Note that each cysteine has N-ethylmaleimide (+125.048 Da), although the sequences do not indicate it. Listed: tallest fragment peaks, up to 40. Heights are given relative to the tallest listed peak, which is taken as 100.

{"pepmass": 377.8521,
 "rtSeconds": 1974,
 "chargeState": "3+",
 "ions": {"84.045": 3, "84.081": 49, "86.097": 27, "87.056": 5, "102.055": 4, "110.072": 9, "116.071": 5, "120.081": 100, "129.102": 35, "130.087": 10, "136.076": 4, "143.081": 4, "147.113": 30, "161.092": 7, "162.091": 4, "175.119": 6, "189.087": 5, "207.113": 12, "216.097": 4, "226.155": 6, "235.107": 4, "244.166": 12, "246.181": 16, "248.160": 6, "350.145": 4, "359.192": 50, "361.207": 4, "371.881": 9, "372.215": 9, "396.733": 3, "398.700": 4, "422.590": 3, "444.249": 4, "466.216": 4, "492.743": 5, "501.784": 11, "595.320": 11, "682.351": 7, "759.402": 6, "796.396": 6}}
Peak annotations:
  147.113 y1 +K
  246.181 y2 +V
  361.207 y3 +D
  595.320 y5 +PH
  682.351 y6 +S
  796.396 y7 +N
  398.700 y7++
  492.743 y9++ +ST
  235.107 b2 +FS
  129.102 y1-H2O
  130.087 y1-NH3
  207.113 a2
  161.092 internal-ST-CO
  189.087 internal-ST
  216.097 internal-TN
  350.145 internal-PHD
  84.081 Imm-K-NH3
  87.056 Imm-N
  110.072 Imm-H
  120.081 Imm-F
Plausible peptides:
* FSTNSPHDVK [high, 99%]
Mods: none
Elemental formula: C49H74N14O17
Calculated mass: 1130.5356 Da
Intensity explained: 64%
Bonds covered: 8 of 9
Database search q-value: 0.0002
Protein's organism: Drosophila melanogaster
Measured neutral mass: 1130.534 Da

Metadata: The sample under study is from Drosophila melanogaster. Experimental condition: strain: S2R+; material: cells; genotype: control knockdown (lacZ dsRNA). The peptides come from proteins digested with trypsin. Fragmentation by HCD; spectra measured on Q Exactive Plus.